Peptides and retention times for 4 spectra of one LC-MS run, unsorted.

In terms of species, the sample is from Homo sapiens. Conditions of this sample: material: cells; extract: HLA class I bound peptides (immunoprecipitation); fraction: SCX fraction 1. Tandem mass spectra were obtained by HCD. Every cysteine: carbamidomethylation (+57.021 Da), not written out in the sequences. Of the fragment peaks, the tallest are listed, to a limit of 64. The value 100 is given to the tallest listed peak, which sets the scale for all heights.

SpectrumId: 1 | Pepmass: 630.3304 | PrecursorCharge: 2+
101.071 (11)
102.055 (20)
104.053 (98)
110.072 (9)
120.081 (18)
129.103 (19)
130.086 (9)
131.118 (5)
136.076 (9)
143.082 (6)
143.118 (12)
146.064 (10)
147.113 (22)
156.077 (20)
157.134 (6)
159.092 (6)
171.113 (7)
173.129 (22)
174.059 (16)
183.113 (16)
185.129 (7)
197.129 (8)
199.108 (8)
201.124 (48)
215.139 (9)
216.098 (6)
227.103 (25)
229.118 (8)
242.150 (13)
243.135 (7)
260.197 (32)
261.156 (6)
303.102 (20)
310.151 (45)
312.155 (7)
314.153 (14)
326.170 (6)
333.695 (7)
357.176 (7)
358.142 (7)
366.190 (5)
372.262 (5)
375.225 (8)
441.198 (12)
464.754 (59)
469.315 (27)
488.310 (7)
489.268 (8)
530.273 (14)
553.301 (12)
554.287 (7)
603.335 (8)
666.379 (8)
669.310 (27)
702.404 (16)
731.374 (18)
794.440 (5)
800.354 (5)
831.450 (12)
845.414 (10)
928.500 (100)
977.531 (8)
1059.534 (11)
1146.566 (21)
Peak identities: 102.055: E immonium, 104.053: M immonium, 129.103: y1-H2O, 130.086: y1-NH3, 147.113: y1, 173.129: a2, 183.113: b2-H2O, 199.108: int PE-CO, 201.124: b2, 227.103: int PE, 229.118: int EV, 260.197: y2, 314.153: b3-H2O, 326.170: int PEV, 358.142: int MPE, 375.225: y3, 441.198: int PEVD, 464.754: y8++, 488.310: y4, 530.273: y9++, 603.335: y5, 669.310: int PEVDLN(+0.98), 702.404: y6, 831.450: y7, 928.500: y8, 1059.534: y9, 1146.566: y10
Best hit: ISMPEVDLN(+0.98)LK - 99%
tR = 186.7 min

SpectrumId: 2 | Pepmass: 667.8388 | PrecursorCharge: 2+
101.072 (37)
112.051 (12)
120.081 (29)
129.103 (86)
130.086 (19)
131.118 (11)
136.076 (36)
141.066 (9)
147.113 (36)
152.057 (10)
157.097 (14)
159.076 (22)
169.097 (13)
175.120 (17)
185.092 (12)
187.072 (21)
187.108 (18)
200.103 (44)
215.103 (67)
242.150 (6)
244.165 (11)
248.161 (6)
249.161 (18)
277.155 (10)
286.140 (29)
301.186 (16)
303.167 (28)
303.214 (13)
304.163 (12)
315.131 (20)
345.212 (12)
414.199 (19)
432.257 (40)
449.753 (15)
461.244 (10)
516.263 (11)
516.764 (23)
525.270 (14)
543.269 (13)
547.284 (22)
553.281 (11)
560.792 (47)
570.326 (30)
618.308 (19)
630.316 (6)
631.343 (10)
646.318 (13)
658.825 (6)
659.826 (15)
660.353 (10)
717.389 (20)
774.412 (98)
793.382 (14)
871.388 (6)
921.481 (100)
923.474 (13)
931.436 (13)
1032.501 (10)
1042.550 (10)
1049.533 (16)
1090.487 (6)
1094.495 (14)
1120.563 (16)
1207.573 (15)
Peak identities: 101.072: Q immonium, 120.081: F immonium, 129.103: y1-H2O, 130.086: y1-NH3, 147.113: y1, 159.076: int DA-CO, 187.072: int DA, 187.108: a2, 200.103: int AQ, 215.103: b2, 286.140: b3, 303.214: y2, 315.131: int DAQ, 414.199: b4, 432.257: y3, 461.244: y8++, 516.263: y9-H2O++, 516.764: y9-NH3++, 525.270: y9++, 547.284: y4, 560.792: y10++, 618.308: y11++, 717.389: y6, 774.412: y7, 921.481: y8, 1049.533: y9
Best hit: VDAQFGGIDQ(+0.98)RK - 99%
tR = 71.4 min

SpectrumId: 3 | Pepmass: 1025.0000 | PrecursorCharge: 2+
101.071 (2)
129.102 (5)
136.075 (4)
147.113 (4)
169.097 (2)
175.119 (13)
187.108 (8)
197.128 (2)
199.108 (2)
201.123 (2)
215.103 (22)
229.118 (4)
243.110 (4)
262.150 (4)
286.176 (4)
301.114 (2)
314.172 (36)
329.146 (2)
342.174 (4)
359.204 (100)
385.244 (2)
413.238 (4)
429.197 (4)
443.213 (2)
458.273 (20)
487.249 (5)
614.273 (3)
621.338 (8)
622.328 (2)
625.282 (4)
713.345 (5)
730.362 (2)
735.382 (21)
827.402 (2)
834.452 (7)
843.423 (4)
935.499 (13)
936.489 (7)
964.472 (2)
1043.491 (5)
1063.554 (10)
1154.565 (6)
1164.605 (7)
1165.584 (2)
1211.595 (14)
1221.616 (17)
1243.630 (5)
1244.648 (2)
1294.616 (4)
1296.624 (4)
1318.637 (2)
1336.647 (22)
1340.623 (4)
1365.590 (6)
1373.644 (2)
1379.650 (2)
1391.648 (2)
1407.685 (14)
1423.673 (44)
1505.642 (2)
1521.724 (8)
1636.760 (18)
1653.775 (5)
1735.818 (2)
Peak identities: 101.071: Q immonium, 136.075: Y immonium, 175.119: y1, 187.108: a2, 197.128: int VP, 201.123: int TV, 215.103: b2, 262.150: y2, 286.176: a3, 301.114: int DNA, 314.172: b3, 329.146: int VDN, 342.174: y3-NH3, 359.204: y3, 385.244: a4, 413.238: b4, 429.197: int DVVD, 458.273: y4, 621.338: y5, 625.282: b6-NH3, 713.345: b7, 735.382: y6, 834.452: y7, 935.499: y8, 1063.554: y9, 1164.605: y10, 1221.616: y11, 1296.624: b13-H2O, 1318.637: y12-H2O, 1336.647: y12, 1407.685: y13, 1521.724: y14, 1636.760: y15, 1735.818: y16
Best hit: VDVVDNADGTQTVNYVPSR - 99%
tR = 125.8 min

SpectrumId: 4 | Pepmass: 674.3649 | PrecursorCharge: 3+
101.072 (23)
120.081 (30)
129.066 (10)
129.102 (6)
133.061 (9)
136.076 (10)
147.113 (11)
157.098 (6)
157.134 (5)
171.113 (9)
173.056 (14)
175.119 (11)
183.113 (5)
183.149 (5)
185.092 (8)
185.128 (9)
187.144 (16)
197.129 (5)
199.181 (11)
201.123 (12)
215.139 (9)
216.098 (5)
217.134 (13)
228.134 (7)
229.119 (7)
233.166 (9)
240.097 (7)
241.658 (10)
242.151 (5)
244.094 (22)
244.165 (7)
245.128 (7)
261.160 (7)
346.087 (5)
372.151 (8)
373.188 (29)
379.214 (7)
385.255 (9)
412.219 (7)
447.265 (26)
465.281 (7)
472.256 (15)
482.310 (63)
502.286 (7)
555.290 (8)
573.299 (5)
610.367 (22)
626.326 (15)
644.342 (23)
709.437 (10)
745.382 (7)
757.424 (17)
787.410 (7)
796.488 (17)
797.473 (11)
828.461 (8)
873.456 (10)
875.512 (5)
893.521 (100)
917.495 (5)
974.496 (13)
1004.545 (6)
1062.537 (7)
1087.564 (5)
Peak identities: 101.072: Q immonium, 120.081: F immonium, 129.066: int AG, 157.098: int PS-CO, 157.134: int AL-CO, 173.056: int GD, 175.119: y1, 183.113: int VT-H2O, 185.092: int PS, 185.128: int AL, 201.123: int VT, 216.098: int DQ-CO, 217.134: a2, 228.134: int QV, 241.658: y4++, 242.151: int LAG, 244.094: int DQ, 245.128: b2, 372.151: int AGDQ, 373.188: b3, 385.255: y3, 412.219: int QPSV, 447.265: y8++, 465.281: y4-NH3, 472.256: b4, 482.310: y4, 502.286: y9-H2O++, 555.290: b5-H2O, 573.299: b5, 610.367: y5, 626.326: b6-H2O, 644.342: b6, 709.437: y6, 757.424: b7, 828.461: b8, 875.512: y8-H2O, 893.521: y8, 1004.545: y9-NH3
Best hit: PFQVTALAGDQPSVQPPLR - 99%
tR = 187.1 min